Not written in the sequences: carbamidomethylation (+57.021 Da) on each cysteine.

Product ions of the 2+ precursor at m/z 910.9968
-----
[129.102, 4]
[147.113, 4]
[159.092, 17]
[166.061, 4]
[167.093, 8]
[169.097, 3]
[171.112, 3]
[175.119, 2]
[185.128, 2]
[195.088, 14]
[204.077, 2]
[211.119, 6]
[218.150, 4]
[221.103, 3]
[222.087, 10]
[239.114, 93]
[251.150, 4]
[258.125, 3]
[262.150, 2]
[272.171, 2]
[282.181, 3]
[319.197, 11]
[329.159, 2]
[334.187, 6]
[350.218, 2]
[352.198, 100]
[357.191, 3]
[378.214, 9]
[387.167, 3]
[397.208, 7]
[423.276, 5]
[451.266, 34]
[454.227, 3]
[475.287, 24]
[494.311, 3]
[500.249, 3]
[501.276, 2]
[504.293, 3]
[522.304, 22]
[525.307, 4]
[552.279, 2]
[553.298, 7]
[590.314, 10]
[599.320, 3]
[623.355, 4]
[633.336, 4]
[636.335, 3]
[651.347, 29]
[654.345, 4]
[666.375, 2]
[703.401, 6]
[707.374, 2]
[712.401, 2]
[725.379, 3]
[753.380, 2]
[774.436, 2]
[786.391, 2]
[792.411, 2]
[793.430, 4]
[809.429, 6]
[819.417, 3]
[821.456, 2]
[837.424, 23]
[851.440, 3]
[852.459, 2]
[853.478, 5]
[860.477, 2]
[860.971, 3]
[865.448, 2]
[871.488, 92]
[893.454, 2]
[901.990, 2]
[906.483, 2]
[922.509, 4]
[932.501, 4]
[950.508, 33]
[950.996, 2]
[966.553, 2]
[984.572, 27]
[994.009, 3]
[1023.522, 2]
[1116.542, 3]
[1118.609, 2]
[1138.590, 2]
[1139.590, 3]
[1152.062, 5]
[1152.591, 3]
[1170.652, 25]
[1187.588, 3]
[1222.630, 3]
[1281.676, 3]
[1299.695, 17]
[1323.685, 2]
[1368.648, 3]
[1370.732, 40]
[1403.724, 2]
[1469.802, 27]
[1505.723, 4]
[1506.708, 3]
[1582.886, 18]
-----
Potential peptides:
#1 THLVAEWLPALDGVTAK | 0.99
Elemental formula: C84H133N21O24
Monoisotopic mass: 1819.9832 Da
Intensity explained: 83%
Bond coverage: 16 of 16
Peak labels: {"129.102": "y1-H2O+", "147.113": "y1+", "159.092": "imm. W", "169.097": "internal-PA", "171.112": "internal-VA", "185.128": "internal-AL", "211.119": "a2+", "218.150": "y2+", "221.103": "b2-H2O+", "239.114": "b2+", "251.150": "internal-HL", "282.181": "internal-LPA", "319.197": "y3+", "334.187": "b3-H2O+", "350.218": "internal-HLV", "352.198": "b3+", "387.167": "internal-AEW", "397.208": "internal-PALD", "451.266": "b4+", "454.227": "internal-PALDG", "475.287": "y5+", "494.311": "a5+", "500.249": "internal-AEWL", "504.293": "b5-H2O+", "522.304": "b5+", "553.298": "internal-PALDGV", "590.314": "y6+", "623.355": "a6+", "633.336": "b6-H2O+", "651.347": "b6+", "703.401": "y7+", "774.436": "y8+", "793.430": "b15-H2O++", "809.429": "a7+", "819.417": "b7-H2O+", "837.424": "b7+", "853.478": "y9-H2O+", "860.477": "y16++", "871.488": "y9+", "901.990": "precursor-H2O++", "922.509": "a8+", "932.501": "b8-H2O+", "950.508": "b8+", "966.553": "y10-H2O+", "984.572": "y10+", "1118.609": "b10+", "1170.652": "y11+", "1281.676": "y12-H2O+", "1299.695": "y12+", "1370.732": "y13+", "1403.724": "b13+", "1469.802": "y14+", "1582.886": "y15+"}

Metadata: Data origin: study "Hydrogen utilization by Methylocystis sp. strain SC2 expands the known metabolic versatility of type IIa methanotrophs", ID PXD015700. The analysed material came from Methylocystis hydrogenophila. Sample conditions: strain: SC2; material: cells. Enzyme used for proteolysis: trypsin. The instrument used was Q Exactive.